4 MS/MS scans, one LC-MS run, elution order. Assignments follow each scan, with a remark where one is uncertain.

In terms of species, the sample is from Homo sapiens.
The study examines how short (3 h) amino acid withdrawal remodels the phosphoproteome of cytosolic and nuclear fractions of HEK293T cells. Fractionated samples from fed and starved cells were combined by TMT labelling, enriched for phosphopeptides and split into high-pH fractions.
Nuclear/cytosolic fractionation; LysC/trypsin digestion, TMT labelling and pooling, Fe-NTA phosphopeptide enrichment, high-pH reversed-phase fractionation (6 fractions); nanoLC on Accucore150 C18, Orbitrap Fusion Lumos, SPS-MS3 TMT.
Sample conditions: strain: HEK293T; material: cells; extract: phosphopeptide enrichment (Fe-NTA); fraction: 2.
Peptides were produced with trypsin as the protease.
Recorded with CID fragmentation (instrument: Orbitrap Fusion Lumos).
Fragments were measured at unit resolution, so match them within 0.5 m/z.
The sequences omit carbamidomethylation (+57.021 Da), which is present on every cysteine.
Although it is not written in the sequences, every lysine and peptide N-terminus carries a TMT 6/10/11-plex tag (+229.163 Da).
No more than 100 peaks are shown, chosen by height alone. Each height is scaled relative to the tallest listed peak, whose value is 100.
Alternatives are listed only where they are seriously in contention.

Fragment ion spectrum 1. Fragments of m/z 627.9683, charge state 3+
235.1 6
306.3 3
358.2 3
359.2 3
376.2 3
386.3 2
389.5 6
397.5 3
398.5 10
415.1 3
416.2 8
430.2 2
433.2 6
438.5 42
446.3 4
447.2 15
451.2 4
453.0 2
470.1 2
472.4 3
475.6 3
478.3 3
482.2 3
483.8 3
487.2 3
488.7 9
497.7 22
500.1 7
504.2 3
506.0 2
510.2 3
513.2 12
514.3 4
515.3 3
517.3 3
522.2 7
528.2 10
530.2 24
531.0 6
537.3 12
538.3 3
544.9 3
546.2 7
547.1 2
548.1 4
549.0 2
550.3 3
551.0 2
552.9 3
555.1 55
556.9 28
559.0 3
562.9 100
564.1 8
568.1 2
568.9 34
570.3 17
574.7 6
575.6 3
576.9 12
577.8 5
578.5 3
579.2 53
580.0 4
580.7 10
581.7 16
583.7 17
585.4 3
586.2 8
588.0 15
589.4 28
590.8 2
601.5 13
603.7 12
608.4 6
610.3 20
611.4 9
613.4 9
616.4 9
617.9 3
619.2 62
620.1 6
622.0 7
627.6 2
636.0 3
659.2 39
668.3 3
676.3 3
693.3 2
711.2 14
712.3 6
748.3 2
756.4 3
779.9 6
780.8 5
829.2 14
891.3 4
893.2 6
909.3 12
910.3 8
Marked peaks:
359.2 y3 +PSR
416.2 y4 +G
513.2 y5 +P
711.2 y7 +PT
386.3 b1 +R
398.5 b5-H3PO4²⁺
537.3 b7-H3PO4²⁺ or b13-H3PO4³⁺
586.2 b7²⁺ or b8-H3PO4²⁺
514.3 y5 13C
712.3 y7 13C
Call: RRS[+79.9663]PSPT[+79.9663]PTPGPSR
Probability: 0.50
Not ruled out: RRS[+79.9663]PS[+79.9663]PTPTPGPSR [0.35]; RRSPS[+79.9663]PT[+79.9663]PTPGPSR [0.10]

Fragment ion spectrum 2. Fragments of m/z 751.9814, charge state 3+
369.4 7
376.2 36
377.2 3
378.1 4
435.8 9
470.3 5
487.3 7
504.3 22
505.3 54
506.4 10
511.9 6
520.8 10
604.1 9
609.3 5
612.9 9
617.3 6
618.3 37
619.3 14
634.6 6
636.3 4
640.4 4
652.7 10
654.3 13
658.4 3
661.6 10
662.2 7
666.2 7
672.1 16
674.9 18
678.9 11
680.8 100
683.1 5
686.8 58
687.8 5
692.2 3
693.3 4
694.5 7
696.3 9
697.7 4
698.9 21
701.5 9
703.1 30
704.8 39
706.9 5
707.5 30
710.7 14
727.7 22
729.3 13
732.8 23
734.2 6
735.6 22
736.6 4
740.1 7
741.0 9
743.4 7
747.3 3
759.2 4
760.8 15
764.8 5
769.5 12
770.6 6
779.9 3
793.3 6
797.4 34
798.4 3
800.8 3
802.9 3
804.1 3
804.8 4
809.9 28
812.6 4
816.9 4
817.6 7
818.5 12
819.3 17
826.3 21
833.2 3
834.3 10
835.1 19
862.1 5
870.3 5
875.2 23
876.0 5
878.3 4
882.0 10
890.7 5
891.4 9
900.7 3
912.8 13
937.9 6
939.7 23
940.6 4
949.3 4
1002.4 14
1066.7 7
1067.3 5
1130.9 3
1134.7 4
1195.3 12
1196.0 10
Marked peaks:
376.2 y1 +K
505.3 y2 +E
618.3 y3 +L
747.3 y4 +E
834.3 y5 +S
609.3 y8²⁺ +TS[+79.9663]D
640.4 b3 +SHW
870.3 b5 +DD
435.8 b5²⁺
710.7 b9²⁺
875.2 b12²⁺ +SEL
487.3 y2-H2O
470.3 b6-H3PO4²⁺
520.8 b7-H3PO4²⁺
604.1 b8-H3PO4²⁺
809.9 b11-H2O²⁺
826.3 b12-H3PO4²⁺
377.2 y1 13C
506.4 y2 13C
619.3 y3 13C
Call: SHWDDS[+79.9663]TS[+79.9663]DSELEK
Probability: 0.85
Not ruled out: SHWDDS[+79.9663]T[+79.9663]SDSELEK [0.05]
Precursor error: -2.6 ppm; Explained intensity: 25%

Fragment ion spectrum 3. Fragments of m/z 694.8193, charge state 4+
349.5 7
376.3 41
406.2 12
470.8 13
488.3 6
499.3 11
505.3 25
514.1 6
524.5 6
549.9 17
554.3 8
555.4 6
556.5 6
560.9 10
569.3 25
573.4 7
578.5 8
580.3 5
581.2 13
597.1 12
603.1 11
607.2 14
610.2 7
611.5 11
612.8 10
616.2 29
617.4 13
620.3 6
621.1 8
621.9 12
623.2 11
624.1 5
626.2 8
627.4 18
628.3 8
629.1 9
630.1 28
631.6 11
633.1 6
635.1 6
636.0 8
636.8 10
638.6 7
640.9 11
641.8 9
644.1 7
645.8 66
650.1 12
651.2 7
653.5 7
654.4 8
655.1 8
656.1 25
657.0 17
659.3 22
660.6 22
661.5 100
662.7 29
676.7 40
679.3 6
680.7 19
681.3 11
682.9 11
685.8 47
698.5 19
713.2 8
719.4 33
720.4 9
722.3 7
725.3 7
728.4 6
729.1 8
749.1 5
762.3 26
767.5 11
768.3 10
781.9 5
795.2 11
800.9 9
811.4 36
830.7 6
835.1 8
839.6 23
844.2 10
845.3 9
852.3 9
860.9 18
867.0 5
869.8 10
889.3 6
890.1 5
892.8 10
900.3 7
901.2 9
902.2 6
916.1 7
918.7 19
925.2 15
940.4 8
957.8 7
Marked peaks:
376.3 y1 +K
505.3 y2 +E
620.3 y3 +D
811.4 y12²⁺
627.4 b4
698.5 b5 +A
621.9 b11²⁺
661.5 y10-H3PO4²⁺
844.2 b15²⁺ or y5
628.3 b4 13C
Call: NGILAIEGTGSDVDDDMS[+79.9663]GDEK
Probability: 0.90
Not ruled out: NGILAIEGTGS[+79.9663]DVDDDMSGDEK [0.05]
Precursor error: -3.0 ppm; Explained intensity: 20%; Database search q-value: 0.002

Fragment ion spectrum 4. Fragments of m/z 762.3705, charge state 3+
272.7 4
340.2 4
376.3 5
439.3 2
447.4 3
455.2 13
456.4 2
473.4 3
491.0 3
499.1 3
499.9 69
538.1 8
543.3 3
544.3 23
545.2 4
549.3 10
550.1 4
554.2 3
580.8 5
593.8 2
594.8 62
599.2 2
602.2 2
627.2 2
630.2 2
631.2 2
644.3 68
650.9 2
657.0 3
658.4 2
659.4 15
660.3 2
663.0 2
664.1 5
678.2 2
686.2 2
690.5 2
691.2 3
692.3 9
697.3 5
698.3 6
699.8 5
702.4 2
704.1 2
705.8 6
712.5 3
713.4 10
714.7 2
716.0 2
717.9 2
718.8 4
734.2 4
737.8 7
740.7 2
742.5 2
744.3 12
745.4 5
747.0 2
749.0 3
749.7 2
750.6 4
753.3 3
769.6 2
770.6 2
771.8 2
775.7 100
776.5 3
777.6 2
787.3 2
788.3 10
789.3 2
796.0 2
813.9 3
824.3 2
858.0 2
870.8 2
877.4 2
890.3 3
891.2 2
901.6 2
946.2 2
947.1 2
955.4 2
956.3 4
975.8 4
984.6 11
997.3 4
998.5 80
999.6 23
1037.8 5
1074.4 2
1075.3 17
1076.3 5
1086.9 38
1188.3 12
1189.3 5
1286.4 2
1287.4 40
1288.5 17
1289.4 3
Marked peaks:
376.3 y1 +K
544.3 y3 +PA
659.4 y4 +D
788.3 y5 +E
998.5 y7 +PI
499.9 y7²⁺
549.3 y8²⁺ +V
744.3 y11²⁺ +FEI
946.2 b6
1075.3 b7 +E
538.1 b7²⁺
1188.3 b8 +I
594.8 b8²⁺
1287.4 b9 +V
644.3 b9²⁺
813.9 b12²⁺ +PIE
870.8 b14-H3PO4²⁺
545.2 y3 13C
660.3 y4 13C
789.3 y5 13C
999.6 y7 13C
1076.3 b7 13C
1189.3 b8 13C
1288.5 b9 13C
Call: S[+79.9663]DDDGFEIVPIEDPAK
Probability: 0.99
Precursor error: -0.9 ppm; Explained intensity: 57%; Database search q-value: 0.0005